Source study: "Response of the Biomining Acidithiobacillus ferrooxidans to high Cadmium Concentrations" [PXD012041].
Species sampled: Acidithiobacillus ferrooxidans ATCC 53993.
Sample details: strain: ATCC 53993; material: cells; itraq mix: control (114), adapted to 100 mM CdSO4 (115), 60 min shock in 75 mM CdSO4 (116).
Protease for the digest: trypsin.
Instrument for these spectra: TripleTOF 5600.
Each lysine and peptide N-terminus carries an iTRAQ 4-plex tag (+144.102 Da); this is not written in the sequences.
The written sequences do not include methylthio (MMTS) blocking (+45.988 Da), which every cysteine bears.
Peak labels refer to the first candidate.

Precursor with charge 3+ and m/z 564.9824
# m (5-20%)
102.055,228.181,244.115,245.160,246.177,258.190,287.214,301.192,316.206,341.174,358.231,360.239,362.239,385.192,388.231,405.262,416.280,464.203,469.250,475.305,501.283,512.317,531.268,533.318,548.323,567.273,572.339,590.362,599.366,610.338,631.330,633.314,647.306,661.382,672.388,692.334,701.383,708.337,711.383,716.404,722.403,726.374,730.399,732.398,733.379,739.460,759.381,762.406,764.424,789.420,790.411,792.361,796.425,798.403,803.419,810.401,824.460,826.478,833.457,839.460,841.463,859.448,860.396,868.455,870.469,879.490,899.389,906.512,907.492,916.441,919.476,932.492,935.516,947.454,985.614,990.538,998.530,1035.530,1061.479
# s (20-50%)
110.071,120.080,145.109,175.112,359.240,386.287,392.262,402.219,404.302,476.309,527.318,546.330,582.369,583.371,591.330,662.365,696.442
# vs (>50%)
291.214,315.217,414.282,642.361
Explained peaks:
102.055: immonium E
120.080: immonium F
145.109: intact tag
258.190: b1
291.214: y1
359.240: b2
386.287: y2-H2O
404.302: y2
590.362: y4
642.361: b5
789.420: b6
833.457: y7
Assignment: LTPADFAGDAGELK
Reliability: firm, 99%
Molecular formula: C70[13C]6H121N17[15N]2O24
Calculated mass: 1691.8974 Da
Explained intensity: 23%
Bond coverage: 8 of 13
Neutral mass: 1691.925 Da
Stretches of unproven order: P3-D5, G8-A10, G11-E12